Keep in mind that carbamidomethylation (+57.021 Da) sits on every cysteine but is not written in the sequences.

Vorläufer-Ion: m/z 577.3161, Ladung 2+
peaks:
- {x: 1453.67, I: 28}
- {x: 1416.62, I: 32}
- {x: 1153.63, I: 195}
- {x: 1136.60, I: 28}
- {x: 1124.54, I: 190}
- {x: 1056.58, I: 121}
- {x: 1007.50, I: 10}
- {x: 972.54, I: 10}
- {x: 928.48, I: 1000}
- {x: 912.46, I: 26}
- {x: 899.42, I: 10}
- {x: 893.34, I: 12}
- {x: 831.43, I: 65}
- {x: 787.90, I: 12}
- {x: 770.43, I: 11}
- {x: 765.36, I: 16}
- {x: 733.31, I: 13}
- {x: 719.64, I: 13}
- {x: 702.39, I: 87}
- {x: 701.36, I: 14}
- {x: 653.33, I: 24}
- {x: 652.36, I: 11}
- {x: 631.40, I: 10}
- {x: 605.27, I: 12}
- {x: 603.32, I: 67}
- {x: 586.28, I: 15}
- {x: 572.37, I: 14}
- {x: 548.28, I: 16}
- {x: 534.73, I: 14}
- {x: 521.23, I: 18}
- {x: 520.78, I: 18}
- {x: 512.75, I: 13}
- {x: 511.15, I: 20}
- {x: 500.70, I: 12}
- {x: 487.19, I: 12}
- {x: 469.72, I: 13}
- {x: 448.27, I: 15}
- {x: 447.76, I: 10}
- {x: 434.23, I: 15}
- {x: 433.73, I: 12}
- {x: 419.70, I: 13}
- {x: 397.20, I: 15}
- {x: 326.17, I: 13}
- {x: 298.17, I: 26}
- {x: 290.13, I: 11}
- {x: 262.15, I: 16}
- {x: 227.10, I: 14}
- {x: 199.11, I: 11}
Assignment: PKPEVAQQTR - 0.99
PTMs: none
Molecular formula: C49H84N16O16
Theoretical neutral mass: 1152.6251 Da
Precursor mass error: -6.5 ppm
Source protein: Coatomer subunit alpha (Copa, Q8CIE6)
Residues: 1133-1142
Taxon: Mus musculus
Termini: one end was not made by the enzyme
Fragment assignments: 326.17 = internal PEV; 603.32 = y5+; 702.39 = y6+; 831.43 = y7+; 928.48 = y8+; 1056.58 = y9+; 1153.63 = precursor+

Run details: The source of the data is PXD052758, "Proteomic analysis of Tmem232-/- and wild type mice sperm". Derived from Mus musculus. Recorded for this sample: material: sperm from caudal epididymis; time: 8 weeks old; multiplexed genotypes: Tmem232 knockout and wild type. Proteolysis: trypsin. Recorded on timsTOF Pro. The peak lists were processed by MaxQuant, which moves fragments of known charge to their 1+ m/z.